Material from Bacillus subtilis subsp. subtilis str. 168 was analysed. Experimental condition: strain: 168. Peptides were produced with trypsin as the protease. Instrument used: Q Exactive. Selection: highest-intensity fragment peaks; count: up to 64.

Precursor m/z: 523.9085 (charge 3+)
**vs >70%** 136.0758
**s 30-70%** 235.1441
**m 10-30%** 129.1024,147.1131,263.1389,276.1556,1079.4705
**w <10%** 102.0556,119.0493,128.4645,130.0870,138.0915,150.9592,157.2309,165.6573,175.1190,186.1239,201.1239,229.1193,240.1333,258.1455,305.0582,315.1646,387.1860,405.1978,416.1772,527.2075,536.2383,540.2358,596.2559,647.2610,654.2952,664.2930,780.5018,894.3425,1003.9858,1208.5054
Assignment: VYVEGKDDQMEEK
Confidence: secure, 99%
Precursor error: +0.5 ppm
Matched intensity: 94%
Backbone bonds with an ion: 9 of 12
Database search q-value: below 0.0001
Neutral mass: 1568.704 Da
Residues whose order the peaks leave open: V1-Y2, G5-K6
Identified fragments:
136.0758: immonium Y
235.1441: a2
129.1024: y1-H2O
263.1389: b2
1079.4705: y9
147.1131: y1
276.1556: y2
201.1239: int. VE-CO
894.3425: y7
186.1239: int. GK
130.0870: y1-NH3
258.1455: y2-H2O
229.1193: int. VE
664.2930: y5
1208.5054: y10
102.0556: immonium E
536.2383: y4
387.1860: y3-H2O
647.2610: y5-NH3
540.2358: y9++
405.1978: y3
315.1646: int. EGK
654.2952: y11++
416.1772: int. GKDD
596.2559: y10-NH3++